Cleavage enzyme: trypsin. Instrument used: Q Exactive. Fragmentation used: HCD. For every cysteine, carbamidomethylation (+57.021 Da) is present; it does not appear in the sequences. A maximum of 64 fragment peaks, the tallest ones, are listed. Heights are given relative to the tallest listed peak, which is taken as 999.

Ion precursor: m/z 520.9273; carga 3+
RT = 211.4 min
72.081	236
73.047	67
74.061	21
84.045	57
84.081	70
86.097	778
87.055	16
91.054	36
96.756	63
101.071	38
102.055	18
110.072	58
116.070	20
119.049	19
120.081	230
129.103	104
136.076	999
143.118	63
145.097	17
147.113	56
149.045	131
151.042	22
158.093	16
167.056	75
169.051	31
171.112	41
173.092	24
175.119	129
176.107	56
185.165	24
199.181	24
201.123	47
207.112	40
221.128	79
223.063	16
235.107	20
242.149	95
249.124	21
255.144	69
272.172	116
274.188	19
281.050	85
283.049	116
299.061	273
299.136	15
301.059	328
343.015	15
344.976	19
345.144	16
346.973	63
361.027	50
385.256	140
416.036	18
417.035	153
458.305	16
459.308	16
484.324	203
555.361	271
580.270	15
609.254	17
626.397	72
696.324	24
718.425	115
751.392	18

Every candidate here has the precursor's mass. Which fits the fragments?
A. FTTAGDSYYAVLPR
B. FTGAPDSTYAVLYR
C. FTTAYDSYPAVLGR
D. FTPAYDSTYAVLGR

Final answer: A, FTTAGDSYYAVLPR.

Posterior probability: 0.99
Peak labels: imm(V) = 72.08 | imm(T) = 74.06 | imm(L/I) = 86.10 | imm(F) = 120.08 | imm(Y) = 136.08 | int. AV-CO = 143.12 | int. TA-CO = 145.10 | y1-NH3 = 158.09 | int. AV = 171.11 | int. TA = 173.09 | y1 = 175.12 | int. YA-CO = 207.11 | a2 = 221.13 | int. YA = 235.11 | b2 = 249.12 | y2-NH3 = 255.14 | y2 = 272.17 | y3 = 385.26 | y4 = 484.32 | y5 = 555.36 | y6 = 718.43